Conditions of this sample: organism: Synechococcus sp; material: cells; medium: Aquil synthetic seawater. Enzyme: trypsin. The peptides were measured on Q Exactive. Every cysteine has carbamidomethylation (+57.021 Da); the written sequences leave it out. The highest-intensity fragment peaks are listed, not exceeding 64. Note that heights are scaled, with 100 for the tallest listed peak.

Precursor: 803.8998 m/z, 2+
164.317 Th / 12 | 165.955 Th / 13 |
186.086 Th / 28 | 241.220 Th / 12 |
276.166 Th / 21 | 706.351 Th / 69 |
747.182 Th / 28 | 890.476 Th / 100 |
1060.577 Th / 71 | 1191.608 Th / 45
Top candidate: ANETMGIALGMIETR
Chance of being right: 90%
Modifications: none
Intensity explained: 84%
Bond coverage: 6 of 14
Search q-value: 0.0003
Precursor neutral mass: 1605.785 Da
Residues the ladder does not order: A1-N2, E3-T4, G6-I7, A8-L9, G10-E13, T14-R15
Explained peaks: {"186.086": "b2", "276.166": "y2", "706.351": "y6", "890.476": "y8", "1060.577": "y10", "1191.608": "y11"}